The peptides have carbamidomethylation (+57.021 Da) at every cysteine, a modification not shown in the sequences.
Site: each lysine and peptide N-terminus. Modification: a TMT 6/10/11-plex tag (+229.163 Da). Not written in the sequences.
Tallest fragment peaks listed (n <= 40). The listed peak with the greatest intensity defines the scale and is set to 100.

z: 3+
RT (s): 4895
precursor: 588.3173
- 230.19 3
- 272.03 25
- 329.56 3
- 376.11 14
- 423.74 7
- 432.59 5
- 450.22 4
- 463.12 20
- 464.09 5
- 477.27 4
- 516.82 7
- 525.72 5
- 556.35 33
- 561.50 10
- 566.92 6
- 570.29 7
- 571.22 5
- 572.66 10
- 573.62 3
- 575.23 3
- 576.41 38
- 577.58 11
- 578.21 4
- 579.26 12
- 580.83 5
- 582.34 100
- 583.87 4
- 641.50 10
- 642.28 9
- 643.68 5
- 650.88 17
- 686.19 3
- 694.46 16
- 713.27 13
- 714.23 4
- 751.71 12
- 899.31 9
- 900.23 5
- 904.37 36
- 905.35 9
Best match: VPDTAWDGTQSK
Chance of being right: 99%
Monoisotopic mass: 1761.9303 Da
Cleavages seen: 5 of 11
Protein match: Spectrin beta chain (Sptbn2, Q68FG2)
Protein positions: 2118-2129
Species: Mus musculus
Precursor neutral mass: 1761.930 Da
Peak labels:
* 582.34 = p-H2O^3
* 463.12 = y2
* 650.88 = b10^2
* 694.46 = b11^2
* 376.11 = y1
* 713.27 = b5
* 561.50 = y8^2
* 899.31 = b6
* 423.74 = y6-H2O^2
* 516.82 = y7-H2O^2
* 525.72 = y7^2
* 900.23 = b6 13C
* 432.59 = y6^2
* 464.09 = y2 13C
* 450.22 = b6^2
* 714.23 = b5 13C

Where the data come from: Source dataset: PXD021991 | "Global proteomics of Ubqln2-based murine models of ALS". The study covers Homo sapiens and Mus musculus. Sample conditions: material: hippocampus; tmt channels: Ubqln2 knockout and wild type littermates mixed; method: TMT10-plex SPS-MS3, Orbitrap Fusion; fraction: 5. Proteolysis: trypsin. How were the ions fragmented? By CID. The fragment scans are low resolution (about ±0.5 m/z).